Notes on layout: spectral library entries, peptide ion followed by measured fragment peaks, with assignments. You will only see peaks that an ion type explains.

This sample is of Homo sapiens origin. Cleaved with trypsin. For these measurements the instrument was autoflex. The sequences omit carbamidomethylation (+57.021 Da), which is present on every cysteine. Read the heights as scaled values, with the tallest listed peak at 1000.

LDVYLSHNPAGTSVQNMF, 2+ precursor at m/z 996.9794
246.089 <120> internal NM
297.126 <228> y2
328.186 <116> b3
374.145 <137> internal QNM
394.140 <98> y3-NH3
411.168 <423> y3
429.206 <180> internal SVQN
463.253 <102> a4
491.248 <238> b4
521.215 <267> y4-H2O
522.203 <311> y4-NH3
539.227 <840> y4
604.333 <199> b5
621.272 <115> y5-NH3
638.295 <219> y5
669.325 <343> b13-H2O(2+)
708.303 <227> y6-NH3
718.860 <355> b14-H2O(2+)
725.328 <358> y6
727.867 <132> b14(2+)
783.384 <125> b15-NH3(2+)
791.897 <474> b15(2+)
826.383 <286> y7
828.415 <268> b7
839.912 <219> b16-H2O(2+)
840.408 <313> b16-NH3(2+)
848.916 <824> b16(2+)
865.393 <103> y8-H2O
866.374 <117> y8-NH3
883.398 <451> y8
905.434 <176> b17-H2O(2+)
905.927 <353> b17-NH3(2+)
914.436 <1000> b17(2+)
942.466 <724> b8
987.971 <215> parent-H2O(2+)
988.467 <716> parent-NH3(2+)
1051.485 <359> y10
1110.556 <618> b10
1167.574 <258> b11
1268.628 <376> b12
1355.654 <110> b13
1356.660 <113> b13 iso1
1389.619 <102> y13
1454.731 <242> b14
1582.785 <114> b15
Certainty: high, 99%